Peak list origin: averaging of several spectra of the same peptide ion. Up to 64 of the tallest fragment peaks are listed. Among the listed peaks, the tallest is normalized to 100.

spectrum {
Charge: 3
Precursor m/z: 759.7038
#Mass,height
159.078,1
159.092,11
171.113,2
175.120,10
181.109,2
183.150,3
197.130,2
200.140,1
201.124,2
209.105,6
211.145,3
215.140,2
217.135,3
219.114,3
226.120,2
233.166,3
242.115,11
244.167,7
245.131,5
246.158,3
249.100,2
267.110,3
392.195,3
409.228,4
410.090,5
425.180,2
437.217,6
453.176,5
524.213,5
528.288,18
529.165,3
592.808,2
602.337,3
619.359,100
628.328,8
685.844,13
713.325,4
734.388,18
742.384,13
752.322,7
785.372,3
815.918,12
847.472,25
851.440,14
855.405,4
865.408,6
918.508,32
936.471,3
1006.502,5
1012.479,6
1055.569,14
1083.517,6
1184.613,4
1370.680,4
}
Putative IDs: {"EGKTC[+57.0215]AFIDAEHALDPIYAR": "high"}
Formula: C100H153N27O32S
Calculated mass: 2276.0896 Da
Cleavages seen: 13 of 19
From protein: Protein RecA (recA, P0A7G6)
Location: 87-106
Taxon: Escherichia coli
Order not fixed by the main ion series: E1-C5, P16-Y18
Assigned peaks:
| m/z | ion |
|---|---|
| 619.359 | y5 |
| 918.508 | y8 |
| 847.472 | y7 |
| 734.388 | y6 |
| 528.288 | y9 2+ |
| 851.440 | y15 2+ |
| 1055.569 | y9 |
| 742.384 | y13 2+ |
| 685.844 | y12 2+ |
| 815.918 | y14 2+ |
| 175.120 | y1 |
| 628.328 | y11 2+ |
| 437.217 | int HALD |
| 209.105 | int HA |
| 453.176 | int DAEH |
| 1370.680 | y12 |
| 1184.613 | y10 |
| 219.114 | int AF |
| 267.110 | int EH |
| 392.195 | y3-NH3 |
| 246.158 | y2 |
| 183.150 | int PI-CO |
| 602.337 | y5-NH3 |
| 211.145 | int PI |
| 249.100 | int EH-H2O |
| 592.808 | y10 2+ |
| 181.109 | int HA-CO |
| 159.078 | a2 |

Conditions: Sample origin: Escherichia coli. Fragmentation was carried out by HCD.